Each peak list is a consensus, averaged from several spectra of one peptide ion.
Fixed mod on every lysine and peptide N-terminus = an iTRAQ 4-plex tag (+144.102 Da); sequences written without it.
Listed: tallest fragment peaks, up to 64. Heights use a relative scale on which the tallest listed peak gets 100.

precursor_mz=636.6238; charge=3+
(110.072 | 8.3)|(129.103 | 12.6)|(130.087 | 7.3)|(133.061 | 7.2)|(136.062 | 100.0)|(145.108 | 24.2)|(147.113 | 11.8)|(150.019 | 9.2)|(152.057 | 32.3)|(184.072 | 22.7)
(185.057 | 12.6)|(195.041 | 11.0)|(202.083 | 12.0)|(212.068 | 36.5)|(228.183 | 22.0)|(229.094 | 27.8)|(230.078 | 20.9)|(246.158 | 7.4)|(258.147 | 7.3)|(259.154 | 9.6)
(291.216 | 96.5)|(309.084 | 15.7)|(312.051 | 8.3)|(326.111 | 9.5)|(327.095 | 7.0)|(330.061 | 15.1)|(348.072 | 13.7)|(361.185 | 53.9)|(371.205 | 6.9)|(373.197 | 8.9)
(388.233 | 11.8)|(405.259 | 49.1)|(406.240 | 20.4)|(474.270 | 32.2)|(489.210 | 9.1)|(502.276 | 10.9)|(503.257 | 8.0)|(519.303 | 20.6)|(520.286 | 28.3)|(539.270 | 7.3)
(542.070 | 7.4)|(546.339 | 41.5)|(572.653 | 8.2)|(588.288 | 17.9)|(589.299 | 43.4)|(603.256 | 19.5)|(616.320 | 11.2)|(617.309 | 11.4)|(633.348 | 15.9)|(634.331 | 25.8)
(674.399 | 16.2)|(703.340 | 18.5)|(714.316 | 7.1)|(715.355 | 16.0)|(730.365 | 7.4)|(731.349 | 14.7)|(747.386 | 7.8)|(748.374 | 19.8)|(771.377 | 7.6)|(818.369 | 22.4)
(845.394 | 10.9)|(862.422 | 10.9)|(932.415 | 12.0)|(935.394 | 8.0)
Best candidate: TDIDNDNNNNNNDK
Assignment confidence: 99%
Chemical formula: C68[13C]6H118N24[15N]2O33
Monoisotopic mass: 1906.8497 Da
Share of listed intensity explained: 46%
Backbone bonds with an ion: 13 of 13
Stretches of unproven order: none
Annotated peaks: 291.216 y_1, 406.240 y_2, 520.286 y_3, 634.331 y_4, 748.374 y_5, 862.422 y_6, 246.158 b_1, 361.185 b_2, 474.270 b_3, 589.299 b_4, 703.340 b_5, 818.369 b_6, 932.415 b_7, 388.233 y_2-H2O, 502.276 y_3-H2O, 503.257 y_3-NH3, 616.320 y_4-H2O, 617.309 y_4-NH3, 730.365 y_5-H2O, 731.349 y_5-NH3, 845.394 y_6-NH3, 202.083 int. DN-CO, 229.094 int. NN, 230.078 int. DN, 145.108 tag ion

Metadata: The sample analysed here came from Plasmodium falciparum. Frag. method: HCD.